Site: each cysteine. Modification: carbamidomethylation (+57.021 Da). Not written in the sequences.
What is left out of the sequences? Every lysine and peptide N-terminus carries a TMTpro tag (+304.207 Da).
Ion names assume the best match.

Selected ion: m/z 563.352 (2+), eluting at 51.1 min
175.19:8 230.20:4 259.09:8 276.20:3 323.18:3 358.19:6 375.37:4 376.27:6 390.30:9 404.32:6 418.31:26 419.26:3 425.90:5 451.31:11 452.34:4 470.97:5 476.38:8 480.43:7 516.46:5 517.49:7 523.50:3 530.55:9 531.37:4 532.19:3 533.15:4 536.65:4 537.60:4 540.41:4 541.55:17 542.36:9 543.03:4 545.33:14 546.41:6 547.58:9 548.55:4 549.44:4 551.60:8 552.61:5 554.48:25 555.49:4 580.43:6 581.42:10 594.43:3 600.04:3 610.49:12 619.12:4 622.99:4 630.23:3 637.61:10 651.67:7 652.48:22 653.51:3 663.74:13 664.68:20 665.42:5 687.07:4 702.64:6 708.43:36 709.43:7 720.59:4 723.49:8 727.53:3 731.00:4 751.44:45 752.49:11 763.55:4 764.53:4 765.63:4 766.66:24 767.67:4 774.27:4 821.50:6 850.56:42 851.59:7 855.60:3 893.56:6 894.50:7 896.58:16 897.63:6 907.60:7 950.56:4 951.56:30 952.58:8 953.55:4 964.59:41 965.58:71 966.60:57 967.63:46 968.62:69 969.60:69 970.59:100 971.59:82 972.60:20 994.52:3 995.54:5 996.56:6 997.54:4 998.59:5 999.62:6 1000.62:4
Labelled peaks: 751.44 is b4, 850.56 is b5, 708.43 is y6, 951.56 is b6, 418.31 is b1, 554.48 is prec-H2O++, 652.48 is b3, 545.33 is y5, 752.49 is b4 isotope, 581.42 is b2, 390.30 is a1, 723.49 is a4, 952.58 is b6 isotope, 259.09 is y2-NH3, 175.19 is y1, 851.59 is b5 isotope, 709.43 is y6 isotope, 546.41 is y5 isotope, 358.19 is y3-NH3, 375.37 is y3, 276.20 is y2, 653.51 is b3 isotope, 419.26 is b1 isotope
Sequence: LYAVVTR
Assignment confidence: 98%
Alternative assignments: -
PTMs: only the fixed ones
Elemental formula: C46[13C]7H89N11[15N]2O13
Monoisotopic mass: 1124.6878 Da
Explained intensity: 26%
Backbone bonds with an ion: 6 of 6
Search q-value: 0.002
Source protein: Tyrosine-protein kinase Lyn (LYN, P07948)
Position in protein: 305-311

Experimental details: Taxon: Homo sapiens. Recorded for this sample: material: retina (macular punch inferior to fovea); mixed in multiplex: post-mortem interval 12 h and 18 h, 7 donors; fraction: high pH fraction 30% acetonitrile. enzyme=trypsin. Peptides were fragmented with CID and the spectra were recorded on Orbitrap Eclipse. Expect fragment mass errors of up to 0.5 m/z.